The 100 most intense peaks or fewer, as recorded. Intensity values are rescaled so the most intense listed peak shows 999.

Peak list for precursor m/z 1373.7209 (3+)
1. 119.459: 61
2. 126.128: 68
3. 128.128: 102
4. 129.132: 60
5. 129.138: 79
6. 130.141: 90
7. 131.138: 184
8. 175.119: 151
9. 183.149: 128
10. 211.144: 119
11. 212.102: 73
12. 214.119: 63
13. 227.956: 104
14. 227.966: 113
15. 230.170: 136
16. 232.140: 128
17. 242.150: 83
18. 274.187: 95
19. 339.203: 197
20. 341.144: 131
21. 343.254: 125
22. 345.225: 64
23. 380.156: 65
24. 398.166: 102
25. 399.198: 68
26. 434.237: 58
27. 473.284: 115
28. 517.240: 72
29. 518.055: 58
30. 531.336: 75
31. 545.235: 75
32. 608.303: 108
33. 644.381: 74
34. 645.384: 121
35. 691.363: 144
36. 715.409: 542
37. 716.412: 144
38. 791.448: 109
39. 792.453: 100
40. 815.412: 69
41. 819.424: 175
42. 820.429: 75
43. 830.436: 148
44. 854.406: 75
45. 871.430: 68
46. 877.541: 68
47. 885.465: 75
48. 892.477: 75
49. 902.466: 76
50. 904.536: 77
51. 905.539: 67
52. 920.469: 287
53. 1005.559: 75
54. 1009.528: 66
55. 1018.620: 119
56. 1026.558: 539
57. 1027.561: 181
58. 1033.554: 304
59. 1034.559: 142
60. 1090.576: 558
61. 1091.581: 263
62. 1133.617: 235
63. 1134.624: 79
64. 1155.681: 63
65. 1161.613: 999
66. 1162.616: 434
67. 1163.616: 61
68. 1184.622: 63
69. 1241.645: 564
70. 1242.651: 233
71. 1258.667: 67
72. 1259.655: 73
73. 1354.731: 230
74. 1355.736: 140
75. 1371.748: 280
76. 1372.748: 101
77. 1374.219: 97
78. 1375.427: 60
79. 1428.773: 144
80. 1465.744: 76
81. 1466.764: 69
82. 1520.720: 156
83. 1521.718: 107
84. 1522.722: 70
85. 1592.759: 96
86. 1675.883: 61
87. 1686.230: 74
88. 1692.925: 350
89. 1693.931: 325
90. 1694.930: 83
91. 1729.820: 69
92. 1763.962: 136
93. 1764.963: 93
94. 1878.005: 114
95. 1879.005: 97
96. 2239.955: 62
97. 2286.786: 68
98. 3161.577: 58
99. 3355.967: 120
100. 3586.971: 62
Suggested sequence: (tmt)-LSTC(cam)QTLGAPIGPNEFLNVNAPLQLGGTPVDLEQLGR (confidence 0.90)
Modifications: a TMT 6/10/11-plex tag on the N-terminus and carbamidomethylation on C4 | Formula: C178[13C]4H297N48[15N]O57S | Calculated monoisotopic mass: 4118.1673 Da | Precursor mass error: -6.4 ppm | Matched intensity: 78% | Backbone bonds with an ion: 24 of 36 | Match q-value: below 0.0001 | Species: Drosophila melanogaster | Order not shown by the fragments: S2-T3, P13-V19, P22-Q24, G27-T28, P29-V30, L32-E33
Identified fragments: y1 at 175.119; y2 at 232.140; y3 at 345.225; y4 at 473.284; y6 at 715.409; y7 at 830.436; y9 at 1026.558; y11 at 1184.622; y12 at 1241.645; y13 at 1354.731; y16 at 1692.925; y17 at 1763.962; y18 at 1878.005; b1 at 343.254; b3 at 531.336; b4 at 691.363; b5 at 819.424; b6 at 920.469; b7 at 1033.554; b8 at 1090.576; b9 at 1161.613; b10 at 1258.667; b11 at 1371.748; b12 at 1428.773; y9-NH3 at 1009.528; b6-H2O at 902.466; a6 at 892.477; a7 at 1005.559; a9 at 1133.617; internal-PI-CO at 183.149; internal-PI at 211.144; internal-PN at 212.102; internal-NV at 214.119; internal-LQ at 242.150; internal-PLQ at 339.203; internal-PNE at 341.144; internal-GPNE at 398.166; internal-NVNA at 399.198; internal-PIGPNE at 608.303; whole tag at 230.170; reporter ion at 126.128; reporter ion at 128.128; reporter ion at 129.132; reporter ion at 129.138; reporter ion at 130.141; reporter ion at 131.138; y6 13C at 716.412; b5 13C at 820.429; y9 13C at 1027.561; b7 13C at 1034.559; b8 13C at 1091.581; a9 13C at 1134.624; b9 13C at 1162.616; b9 13C2 at 1163.616; y12 13C at 1242.651; y13 13C at 1355.736; b11 13C at 1372.748; y16 13C at 1693.931; y16 13C2 at 1694.930; y17 13C at 1764.963; y18 13C at 1879.005

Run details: The sample under study is from Drosophila melanogaster. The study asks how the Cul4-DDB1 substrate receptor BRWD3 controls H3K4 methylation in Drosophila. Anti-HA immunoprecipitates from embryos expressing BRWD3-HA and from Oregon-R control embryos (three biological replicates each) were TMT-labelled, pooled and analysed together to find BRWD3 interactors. The sample: material: embryos; time: 18-24 h after egg laying; extract: anti-HA immunoprecipitation; mixed conditions: BRWD3-HA IP and Oregon-R control IP, 3 replicates each. Protease used: trypsin. Acquisition details: instrument Orbitrap Fusion, fragmentation HCD.